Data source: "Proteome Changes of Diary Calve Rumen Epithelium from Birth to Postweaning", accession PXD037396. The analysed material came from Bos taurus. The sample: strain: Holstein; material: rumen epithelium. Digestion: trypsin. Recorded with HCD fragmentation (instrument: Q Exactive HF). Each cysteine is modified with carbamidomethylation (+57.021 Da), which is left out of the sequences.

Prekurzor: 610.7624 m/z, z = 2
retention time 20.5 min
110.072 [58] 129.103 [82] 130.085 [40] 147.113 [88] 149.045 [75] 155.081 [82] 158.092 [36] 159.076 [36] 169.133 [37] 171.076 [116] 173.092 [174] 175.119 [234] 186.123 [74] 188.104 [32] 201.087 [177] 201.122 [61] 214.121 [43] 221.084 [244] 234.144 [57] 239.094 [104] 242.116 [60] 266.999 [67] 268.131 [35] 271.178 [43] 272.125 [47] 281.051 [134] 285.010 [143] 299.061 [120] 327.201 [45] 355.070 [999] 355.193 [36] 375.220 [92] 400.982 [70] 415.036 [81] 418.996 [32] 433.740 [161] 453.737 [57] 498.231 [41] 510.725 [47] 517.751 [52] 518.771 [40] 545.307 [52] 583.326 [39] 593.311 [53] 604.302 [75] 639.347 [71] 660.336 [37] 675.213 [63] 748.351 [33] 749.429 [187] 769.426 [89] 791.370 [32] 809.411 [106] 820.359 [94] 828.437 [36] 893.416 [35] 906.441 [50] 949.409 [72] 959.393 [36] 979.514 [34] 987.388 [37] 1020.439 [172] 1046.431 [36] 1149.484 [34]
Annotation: 201.087 [b2], 173.092 [a2], 1020.439 [y8], 147.113 [y1], 129.103 [y1-H2O], 949.409 [y7], 234.144 [y2], 272.125 [b3], 510.725 [y8^2], 130.085 [y1-NH3], 987.388 [b8], 959.393 [a8], 1149.484 [y9]
Possible identities: {"AEAESWYQSK with a sodium ion in place of a proton (+21.982 Da) (unlocalised)": "high"}
Observed mass: 1219.510 Da